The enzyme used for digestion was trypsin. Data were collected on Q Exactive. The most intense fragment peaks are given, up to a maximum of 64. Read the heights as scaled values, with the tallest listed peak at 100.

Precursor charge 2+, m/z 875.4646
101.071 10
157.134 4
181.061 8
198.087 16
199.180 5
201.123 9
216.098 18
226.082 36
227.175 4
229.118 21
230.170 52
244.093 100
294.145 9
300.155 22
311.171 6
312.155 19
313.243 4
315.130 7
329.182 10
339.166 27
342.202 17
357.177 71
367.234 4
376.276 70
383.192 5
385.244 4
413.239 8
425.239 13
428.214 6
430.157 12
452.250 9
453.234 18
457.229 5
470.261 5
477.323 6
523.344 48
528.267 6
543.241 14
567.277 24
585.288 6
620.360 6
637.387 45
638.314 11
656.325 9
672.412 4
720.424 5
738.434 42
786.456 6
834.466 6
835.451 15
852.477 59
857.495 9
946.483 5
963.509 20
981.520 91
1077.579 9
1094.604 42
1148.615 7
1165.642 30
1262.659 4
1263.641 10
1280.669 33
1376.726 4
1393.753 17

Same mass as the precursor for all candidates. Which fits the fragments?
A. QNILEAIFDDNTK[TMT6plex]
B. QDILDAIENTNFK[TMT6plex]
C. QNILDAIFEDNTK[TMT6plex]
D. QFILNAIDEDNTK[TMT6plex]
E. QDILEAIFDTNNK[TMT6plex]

Choice B (QDILDAIENTNFK[TMT6plex]). Matched b and y fragment ions: 2 for A, 15 for B, 3 for C, 3 for D and 6 for E.

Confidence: almost certain, 99%
What each peak is:
101.071	a1
199.180	internal-IL-CO
201.123	internal-DI-CO
216.098	a2
226.082	b2-H2O
227.175	internal-IL
229.118	internal-DI
230.170	intact tag
244.093	b2
300.155	internal-LDA
329.182	a3
339.166	b3-H2O
342.202	internal-DIL
357.177	b3
376.276	y1
413.239	internal-ILDA
428.214	internal-AIEN
452.250	b4-H2O
453.234	b4-NH3
457.229	internal-DILD
470.261	b4
523.344	y2
567.277	b5-H2O
585.288	b5
620.360	y3-NH3
637.387	y3
638.314	b6-H2O
656.325	b6
720.424	y4-H2O
738.434	y4
834.466	y5-H2O
835.451	y5-NH3
852.477	y5
963.509	y6-H2O
981.520	y6
1077.579	y7-NH3
1094.604	y7
1148.615	y8-NH3
1165.642	y8
1262.659	y9-H2O
1263.641	y9-NH3
1280.669	y9
1376.726	y10-NH3
1393.753	y10